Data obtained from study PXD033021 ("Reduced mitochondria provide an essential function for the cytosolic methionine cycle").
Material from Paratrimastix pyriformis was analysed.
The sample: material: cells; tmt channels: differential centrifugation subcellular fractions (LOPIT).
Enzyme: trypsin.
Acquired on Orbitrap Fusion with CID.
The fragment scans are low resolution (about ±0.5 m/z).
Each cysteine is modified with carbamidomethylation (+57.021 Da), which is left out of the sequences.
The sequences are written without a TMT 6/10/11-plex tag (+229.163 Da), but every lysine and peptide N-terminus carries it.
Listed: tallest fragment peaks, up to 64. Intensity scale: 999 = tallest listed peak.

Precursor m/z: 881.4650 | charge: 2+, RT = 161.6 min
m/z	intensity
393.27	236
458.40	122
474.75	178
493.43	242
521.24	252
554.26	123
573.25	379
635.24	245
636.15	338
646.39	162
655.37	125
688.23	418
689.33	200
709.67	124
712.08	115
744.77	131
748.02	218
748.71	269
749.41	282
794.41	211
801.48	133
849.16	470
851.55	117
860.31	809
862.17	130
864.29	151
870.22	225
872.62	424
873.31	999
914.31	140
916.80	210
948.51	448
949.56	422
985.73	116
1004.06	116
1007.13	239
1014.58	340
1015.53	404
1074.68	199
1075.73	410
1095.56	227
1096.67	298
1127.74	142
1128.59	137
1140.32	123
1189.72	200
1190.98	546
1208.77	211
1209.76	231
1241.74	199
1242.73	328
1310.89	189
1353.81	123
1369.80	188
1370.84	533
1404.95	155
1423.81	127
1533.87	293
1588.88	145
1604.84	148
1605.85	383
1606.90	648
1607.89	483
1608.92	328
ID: YQNIEAFLTMFR (confidence 99%)
Mods: only the fixed ones
Monoisotopic mass: 1760.9123 Da
Precursor error: +1.8 ppm
Matched intensity: 30%
Precursor neutral mass: 1760.915 Da
Stretches of unproven order: E5-A6, T9-R12
Peak labels:
554.26,y4
1014.58,y8
1127.74,y9
1241.74,y10
1369.80,y11
393.27,b1
521.24,b2
635.24,b3
948.51,b6
1095.56,b7
1208.77,b8
860.31,b5-NH3
1423.81,b10-NH3
493.43,a2
872.62,precursor-H2O++
873.31,precursor-NH3++